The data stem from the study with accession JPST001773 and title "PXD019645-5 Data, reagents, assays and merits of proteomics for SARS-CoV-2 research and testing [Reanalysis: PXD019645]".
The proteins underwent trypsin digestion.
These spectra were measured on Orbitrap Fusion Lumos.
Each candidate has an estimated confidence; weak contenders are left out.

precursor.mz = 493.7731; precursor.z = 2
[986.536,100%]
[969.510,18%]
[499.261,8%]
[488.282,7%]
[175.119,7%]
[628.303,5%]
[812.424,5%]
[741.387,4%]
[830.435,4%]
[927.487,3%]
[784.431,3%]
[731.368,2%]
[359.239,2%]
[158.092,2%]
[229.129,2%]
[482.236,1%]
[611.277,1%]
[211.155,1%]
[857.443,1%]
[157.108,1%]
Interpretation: RVQDELAR
Estimated confidence: 0.99
Other candidates: n/a
Explained intensity: 87%
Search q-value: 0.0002
Order taken from the database: Q3-D4
Annotation:
[986.536,100%] (parent)
[969.510,18%] (?)
[499.261,8%] (b4)
[488.282,7%] (y4)
[175.119,7%] (y1)
[628.303,5%] (b5)
[812.424,5%] (b7)
[741.387,4%] (b6)
[830.435,4%] (y7)
[927.487,3%] (?)
[784.431,3%] (a7)
[731.368,2%] (y6)
[359.239,2%] (y3)
[158.092,2%] (y1-NH3)
[229.129,2%] (y2-NH3)
[482.236,1%] (b4-NH3)
[611.277,1%] (b5-NH3)
[211.155,1%] (?)
[857.443,1%] (?)
[157.108,1%] (y1-H2O)